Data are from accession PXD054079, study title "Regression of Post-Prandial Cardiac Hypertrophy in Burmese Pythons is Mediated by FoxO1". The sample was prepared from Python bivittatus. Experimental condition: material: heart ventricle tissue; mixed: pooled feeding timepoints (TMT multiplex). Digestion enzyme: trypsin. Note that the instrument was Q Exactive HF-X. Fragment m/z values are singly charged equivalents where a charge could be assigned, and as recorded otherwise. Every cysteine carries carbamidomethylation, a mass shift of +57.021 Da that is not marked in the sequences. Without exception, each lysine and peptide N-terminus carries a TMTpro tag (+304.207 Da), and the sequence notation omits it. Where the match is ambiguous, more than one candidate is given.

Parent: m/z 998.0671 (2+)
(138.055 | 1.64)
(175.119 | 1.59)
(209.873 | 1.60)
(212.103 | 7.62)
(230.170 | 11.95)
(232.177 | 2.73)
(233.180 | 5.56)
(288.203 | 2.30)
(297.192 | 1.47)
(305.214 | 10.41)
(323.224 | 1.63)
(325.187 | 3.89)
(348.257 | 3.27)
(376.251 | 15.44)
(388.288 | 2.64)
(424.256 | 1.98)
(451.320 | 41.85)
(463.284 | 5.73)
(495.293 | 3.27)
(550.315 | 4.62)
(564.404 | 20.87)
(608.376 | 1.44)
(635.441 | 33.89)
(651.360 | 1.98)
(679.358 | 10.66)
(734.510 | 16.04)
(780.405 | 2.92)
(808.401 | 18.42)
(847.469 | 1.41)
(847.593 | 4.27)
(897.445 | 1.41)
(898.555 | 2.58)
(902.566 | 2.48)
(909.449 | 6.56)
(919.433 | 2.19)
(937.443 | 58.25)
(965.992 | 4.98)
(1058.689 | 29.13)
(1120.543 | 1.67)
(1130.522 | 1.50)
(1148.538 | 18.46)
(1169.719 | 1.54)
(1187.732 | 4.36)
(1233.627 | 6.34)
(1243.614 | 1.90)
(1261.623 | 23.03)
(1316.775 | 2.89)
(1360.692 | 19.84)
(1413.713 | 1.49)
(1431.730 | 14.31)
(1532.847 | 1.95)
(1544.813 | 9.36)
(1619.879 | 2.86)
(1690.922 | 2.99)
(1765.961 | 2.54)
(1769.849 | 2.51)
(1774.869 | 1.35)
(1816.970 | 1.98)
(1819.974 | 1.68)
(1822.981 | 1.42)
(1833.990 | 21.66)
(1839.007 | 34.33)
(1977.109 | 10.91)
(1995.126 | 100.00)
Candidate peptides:
1. ASSEEEPNIVAIK, probability 99%
Elemental formula: C75[13C]14H149N17[15N]4O29 | Monoisotopic mass: 1994.1181 Da | Error: +0.8 ppm | Matched intensity: 80% | Bonds covered: 11 of 12 | Source protein: tRNA methyltransferase 10 homolog C (TRMT10C, A0A9F2QWV9) | Organism: Python bivittatus | Order not fixed by the main ion series: P7-N8
Identified fragments: 451.320 = y1, 564.404 = y2, 635.441 = y3, 734.510 = y4, 847.593 = y5, 1058.689 = y7, 1187.732 = y8, 1316.775 = y9, 1532.847 = y11, 1619.879 = y12, 376.251 = b1, 463.284 = b2, 550.315 = b3, 679.358 = b4, 808.401 = b5, 937.443 = b6, 1148.538 = b8, 1261.623 = b9, 1360.692 = b10, 1431.730 = b11, 1544.813 = b12, 1169.719 = y8-H2O, 919.433 = b6-H2O, 1130.522 = b8-H2O, 1243.614 = b9-H2O, 1413.713 = b11-H2O, 348.257 = a1, 651.360 = a4, 780.405 = a5, 909.449 = a6, 1120.543 = a8, 1233.627 = a9, 1995.126 = precursor, 212.103 = internal PN, 325.187 = internal PNI, 424.256 = internal PNIV, 495.293 = internal PNIVA, 608.376 = internal PNIVAI, 305.214 = whole tag